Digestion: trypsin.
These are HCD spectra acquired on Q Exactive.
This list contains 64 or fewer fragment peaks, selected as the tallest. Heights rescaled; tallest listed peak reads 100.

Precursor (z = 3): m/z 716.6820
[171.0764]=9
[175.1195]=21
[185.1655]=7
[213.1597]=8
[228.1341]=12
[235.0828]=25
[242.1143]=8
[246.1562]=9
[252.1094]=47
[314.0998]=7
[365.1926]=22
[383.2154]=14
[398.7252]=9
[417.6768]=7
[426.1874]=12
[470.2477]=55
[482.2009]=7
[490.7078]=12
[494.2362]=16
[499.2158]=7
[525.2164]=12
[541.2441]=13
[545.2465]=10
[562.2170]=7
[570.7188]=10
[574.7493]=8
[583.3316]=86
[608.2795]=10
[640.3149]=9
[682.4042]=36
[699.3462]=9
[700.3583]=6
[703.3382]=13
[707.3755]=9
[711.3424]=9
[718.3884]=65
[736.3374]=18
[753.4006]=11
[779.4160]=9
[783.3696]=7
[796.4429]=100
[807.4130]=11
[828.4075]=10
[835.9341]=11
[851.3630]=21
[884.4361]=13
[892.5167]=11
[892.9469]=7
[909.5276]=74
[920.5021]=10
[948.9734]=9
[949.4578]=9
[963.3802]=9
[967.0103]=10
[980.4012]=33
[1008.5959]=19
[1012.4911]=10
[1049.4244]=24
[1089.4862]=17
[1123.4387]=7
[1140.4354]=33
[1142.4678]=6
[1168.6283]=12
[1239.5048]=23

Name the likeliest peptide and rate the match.
NHIENQDEC[Carbamidomethyl]VLNVISHAR [99%]

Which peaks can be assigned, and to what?
y1 at 175.1195 | internal VL-CO at 185.1655 | internal VL at 213.1597 | internal LN at 228.1341 | b2-NH3 at 235.0828 | y2 at 246.1562 | b2 at 252.1094 | b3 at 365.1926 | y3 at 383.2154 | y7^2 at 398.7252 | b7-NH3^2 at 417.6768 | b7^2 at 426.1874 | y4 at 470.2477 | b8^2 at 490.7078 | b4 at 494.2362 | b9^2 at 570.7188 | y5 at 583.3316 | b5 at 608.2795 | y6 at 682.4042 | b6 at 736.3374 | y7-NH3 at 779.4160 | y7 at 796.4429 | b7 at 851.3630 | y8 at 909.5276 | y16^2 at 948.9734 | b8-NH3 at 963.3802 | b8 at 980.4012 | y9 at 1008.5959 | b9 at 1140.4354 | y10 at 1168.6283 | b10 at 1239.5048

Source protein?
Large ribosomal subunit protein mL37 (MRPL37, Q9BZE1, Homo sapiens), residues 145 to 162.

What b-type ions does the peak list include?
b2, b3, b4, b5, b6, b7, b8, b9 and b10.

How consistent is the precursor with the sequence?
The m/z calculates to 716.6799, so the error is +3.0 ppm.

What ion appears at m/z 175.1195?
That's y1 at m/z 175.1195, in other words the last residue (R), charge 1+.